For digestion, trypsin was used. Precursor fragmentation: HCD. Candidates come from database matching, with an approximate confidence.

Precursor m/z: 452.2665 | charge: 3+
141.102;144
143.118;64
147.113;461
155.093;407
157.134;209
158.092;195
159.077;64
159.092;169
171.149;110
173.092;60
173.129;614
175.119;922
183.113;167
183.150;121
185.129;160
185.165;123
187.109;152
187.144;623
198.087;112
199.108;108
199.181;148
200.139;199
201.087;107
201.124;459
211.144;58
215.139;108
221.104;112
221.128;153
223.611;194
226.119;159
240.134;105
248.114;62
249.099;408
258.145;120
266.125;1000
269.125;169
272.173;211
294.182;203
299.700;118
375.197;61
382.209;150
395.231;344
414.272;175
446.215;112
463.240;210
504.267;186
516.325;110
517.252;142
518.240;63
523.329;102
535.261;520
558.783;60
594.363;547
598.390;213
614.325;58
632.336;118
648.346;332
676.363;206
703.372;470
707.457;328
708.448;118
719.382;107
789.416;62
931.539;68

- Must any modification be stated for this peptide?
  No, none.

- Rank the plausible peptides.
  #1 HQPTAIIAKTFK, probability 99%

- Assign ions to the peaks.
  y1 147.113; b4-H2O++ 223.611; b2-H2O 248.114; b2-NH3 249.099; b2 266.125; y2 294.182; y3 395.231; internal-IAKT 414.272; b4-H2O 446.215; b5-H2O 517.252; b5-NH3 518.240; y4 523.329; b5 535.261; y5 594.363; b6 648.346; y6 707.457

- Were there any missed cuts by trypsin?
  1; cleavage was missed after K9.

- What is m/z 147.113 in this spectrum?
  For m/z 147.113, the assignment is y1: the last residue (K), charge 1+.

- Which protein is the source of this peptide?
  Transketolase (TKT, A0A9L0SW60), residues 233 to 244.